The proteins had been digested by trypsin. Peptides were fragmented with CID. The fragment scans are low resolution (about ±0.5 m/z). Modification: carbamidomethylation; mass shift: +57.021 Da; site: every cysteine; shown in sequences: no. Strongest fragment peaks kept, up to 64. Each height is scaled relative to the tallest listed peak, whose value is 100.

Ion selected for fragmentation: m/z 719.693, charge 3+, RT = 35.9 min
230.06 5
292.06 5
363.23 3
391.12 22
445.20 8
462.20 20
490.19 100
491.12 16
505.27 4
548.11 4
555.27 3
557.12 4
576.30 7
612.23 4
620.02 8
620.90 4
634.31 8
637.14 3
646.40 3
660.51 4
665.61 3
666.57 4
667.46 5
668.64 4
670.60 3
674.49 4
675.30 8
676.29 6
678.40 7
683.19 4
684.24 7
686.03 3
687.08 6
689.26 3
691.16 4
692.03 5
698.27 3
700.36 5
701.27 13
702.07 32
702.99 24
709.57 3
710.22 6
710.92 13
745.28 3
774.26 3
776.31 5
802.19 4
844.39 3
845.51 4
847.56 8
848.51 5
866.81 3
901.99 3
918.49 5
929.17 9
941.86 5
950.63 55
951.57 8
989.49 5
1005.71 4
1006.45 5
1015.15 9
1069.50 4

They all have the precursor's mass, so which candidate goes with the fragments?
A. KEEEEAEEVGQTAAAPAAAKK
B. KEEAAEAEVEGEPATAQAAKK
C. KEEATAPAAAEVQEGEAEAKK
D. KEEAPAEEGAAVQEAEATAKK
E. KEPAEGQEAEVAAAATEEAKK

It's E: KEPAEGQEAEVAAAATEEAKK.

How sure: 99%
Ions assigned:
- 555.27: b5
- 612.23: b6
- 634.31: y19³⁺
- 709.57: y14²⁺
- 776.31: y7
- 847.56: y8
- 848.51: y8 isotope
- 901.99: y18²⁺
- 918.49: y9
- 950.63: y19²⁺
- 989.49: y10
- 1015.15: y20²⁺
- 1069.50: b10